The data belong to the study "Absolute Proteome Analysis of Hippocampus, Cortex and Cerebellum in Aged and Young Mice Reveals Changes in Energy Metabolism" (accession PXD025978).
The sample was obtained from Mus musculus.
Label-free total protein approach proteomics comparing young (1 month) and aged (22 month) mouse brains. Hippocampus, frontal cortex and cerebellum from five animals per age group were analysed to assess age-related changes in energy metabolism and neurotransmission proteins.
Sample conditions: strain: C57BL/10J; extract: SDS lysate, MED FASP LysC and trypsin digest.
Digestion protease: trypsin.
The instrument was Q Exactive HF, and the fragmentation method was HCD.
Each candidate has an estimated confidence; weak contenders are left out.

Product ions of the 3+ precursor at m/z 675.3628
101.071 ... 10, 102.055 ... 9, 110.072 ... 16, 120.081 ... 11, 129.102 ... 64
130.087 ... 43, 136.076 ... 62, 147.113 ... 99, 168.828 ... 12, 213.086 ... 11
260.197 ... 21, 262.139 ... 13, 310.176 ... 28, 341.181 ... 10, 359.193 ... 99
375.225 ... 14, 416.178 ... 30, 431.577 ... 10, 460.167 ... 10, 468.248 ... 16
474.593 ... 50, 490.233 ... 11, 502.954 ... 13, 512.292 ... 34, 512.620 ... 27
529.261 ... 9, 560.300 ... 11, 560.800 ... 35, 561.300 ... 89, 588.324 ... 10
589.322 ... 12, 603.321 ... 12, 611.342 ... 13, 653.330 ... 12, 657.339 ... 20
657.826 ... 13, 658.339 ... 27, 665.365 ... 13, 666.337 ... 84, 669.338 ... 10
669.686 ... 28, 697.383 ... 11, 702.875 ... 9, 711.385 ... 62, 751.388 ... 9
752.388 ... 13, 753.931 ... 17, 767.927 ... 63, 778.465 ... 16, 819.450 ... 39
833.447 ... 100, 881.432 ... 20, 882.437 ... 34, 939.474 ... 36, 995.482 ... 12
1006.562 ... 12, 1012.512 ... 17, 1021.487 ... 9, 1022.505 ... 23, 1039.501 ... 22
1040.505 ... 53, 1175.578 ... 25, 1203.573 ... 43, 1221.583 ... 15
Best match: GQRRSSVLVTHAELMPDK
Estimated confidence: 90%
Lower-ranked matches: none
Elemental formula: C85H146N28O27S
Precursor error: +1.6 ppm
Bond coverage: 6 of 17
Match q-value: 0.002
Source protein: DmX-like protein 2 (Dmxl2, Q8BPN8)
Position in protein: 321-338
Observed mass: 2023.067 Da
Residues whose order the peaks leave open: G1-H11, A12-E13
Fragment assignments: Imm-Q at 101.071; Imm-E at 102.055; Imm-H at 110.072; y1-H2O at 129.102; y1-NH3 at 130.087; y1 at 147.113; y2 at 262.139; y3-H2O at 341.181; y3 at 359.193; y4 at 490.233; y5 at 603.321; b11++ at 611.342; precursor-NH3+++ at 669.686; b13-NH3++ at 702.875; b13++ at 711.385; b14++ at 767.927; b15++ at 833.447